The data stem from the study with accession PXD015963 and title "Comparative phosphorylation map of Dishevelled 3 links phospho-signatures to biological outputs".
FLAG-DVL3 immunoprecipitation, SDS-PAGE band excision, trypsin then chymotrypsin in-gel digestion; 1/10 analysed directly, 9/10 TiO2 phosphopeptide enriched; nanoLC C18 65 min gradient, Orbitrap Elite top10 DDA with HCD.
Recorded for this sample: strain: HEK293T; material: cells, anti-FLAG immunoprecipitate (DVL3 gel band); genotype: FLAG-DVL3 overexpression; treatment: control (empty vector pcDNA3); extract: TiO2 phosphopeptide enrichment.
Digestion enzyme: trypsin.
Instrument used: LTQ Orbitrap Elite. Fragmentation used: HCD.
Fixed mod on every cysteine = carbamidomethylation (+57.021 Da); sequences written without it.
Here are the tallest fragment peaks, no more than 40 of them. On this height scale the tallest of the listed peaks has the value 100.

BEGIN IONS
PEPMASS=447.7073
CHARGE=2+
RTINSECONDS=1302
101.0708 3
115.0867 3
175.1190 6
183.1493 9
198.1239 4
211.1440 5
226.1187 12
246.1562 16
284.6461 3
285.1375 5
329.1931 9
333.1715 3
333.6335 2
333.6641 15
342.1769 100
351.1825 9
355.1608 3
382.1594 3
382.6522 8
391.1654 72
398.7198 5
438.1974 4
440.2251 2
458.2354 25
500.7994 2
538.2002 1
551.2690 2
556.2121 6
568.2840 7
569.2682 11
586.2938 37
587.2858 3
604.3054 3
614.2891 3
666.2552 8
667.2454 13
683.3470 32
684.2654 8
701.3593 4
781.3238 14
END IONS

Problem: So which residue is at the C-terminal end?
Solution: Arginine (R).

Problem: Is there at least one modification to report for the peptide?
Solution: Yes, specifically phosphorylation on T5.

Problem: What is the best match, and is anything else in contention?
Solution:
1) LPQET(ph)AR (0.99)

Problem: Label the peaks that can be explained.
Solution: 101.0708 is immonium Q, 175.1190 is y1, 183.1493 is a2, 198.1239 is int. PQ-28, 211.1440 is b2, 226.1187 is int. PQ, 246.1562 is y2, 329.1931 is y3-98, 333.6335 is y5-18^2, 342.1769 is y6-98^2, 355.1608 is int. PQE, 382.1594 is y6-18^2, 382.6522 is y6-17^2, 391.1654 is y6^2, 398.7198 is parent-98^2, 458.2354 is y4-98, 538.2002 is y4-18, 556.2121 is y4, 586.2938 is y5-98, 666.2552 is y5-18, 667.2454 is y5-17, 683.3470 is y6-98, 684.2654 is y5, 781.3238 is y6

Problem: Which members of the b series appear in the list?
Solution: b2.